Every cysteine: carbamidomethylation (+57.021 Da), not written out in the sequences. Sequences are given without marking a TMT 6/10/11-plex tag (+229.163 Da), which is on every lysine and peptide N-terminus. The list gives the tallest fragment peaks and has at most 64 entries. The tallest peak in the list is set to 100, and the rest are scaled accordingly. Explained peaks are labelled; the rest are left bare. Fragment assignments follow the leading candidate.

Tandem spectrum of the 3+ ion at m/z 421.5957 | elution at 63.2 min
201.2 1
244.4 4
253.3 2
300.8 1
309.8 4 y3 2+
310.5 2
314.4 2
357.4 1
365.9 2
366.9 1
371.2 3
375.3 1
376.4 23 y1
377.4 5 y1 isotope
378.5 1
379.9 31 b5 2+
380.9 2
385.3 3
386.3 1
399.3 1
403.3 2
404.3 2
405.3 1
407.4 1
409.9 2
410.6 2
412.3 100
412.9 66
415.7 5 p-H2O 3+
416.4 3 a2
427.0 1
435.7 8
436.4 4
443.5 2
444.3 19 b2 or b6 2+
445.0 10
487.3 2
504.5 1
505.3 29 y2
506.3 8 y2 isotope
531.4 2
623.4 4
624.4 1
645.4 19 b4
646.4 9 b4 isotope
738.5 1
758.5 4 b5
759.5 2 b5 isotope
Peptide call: TLSNLEK (probable)
Modified residues: only the fixed ones
Molecular formula: C50[13C]8H101N11[15N]2O17
Calculated mass: 1261.7647 Da
Share of listed intensity explained: 40%
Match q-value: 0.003
Organism: Homo sapiens
Residues the ladder does not order: T1-N4

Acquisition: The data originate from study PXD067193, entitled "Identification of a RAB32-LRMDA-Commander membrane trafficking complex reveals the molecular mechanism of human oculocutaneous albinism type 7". The biological source of the sample is Homo sapiens. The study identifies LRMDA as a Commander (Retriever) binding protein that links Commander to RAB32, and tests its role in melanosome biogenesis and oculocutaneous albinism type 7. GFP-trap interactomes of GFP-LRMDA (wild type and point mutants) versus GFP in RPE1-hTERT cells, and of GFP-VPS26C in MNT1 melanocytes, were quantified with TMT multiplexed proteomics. Conditions of this sample: material: GFP-trap pulldown from cultured cells; treatment: GFP-trap pull-down; method: TMT 10plex, high-pH fractionated, SPS-MS3, Proteome Discoverer result file. The sample was digested using trypsin. Frag. method: CID. MS2 resolution: low (0.5 m/z tolerance).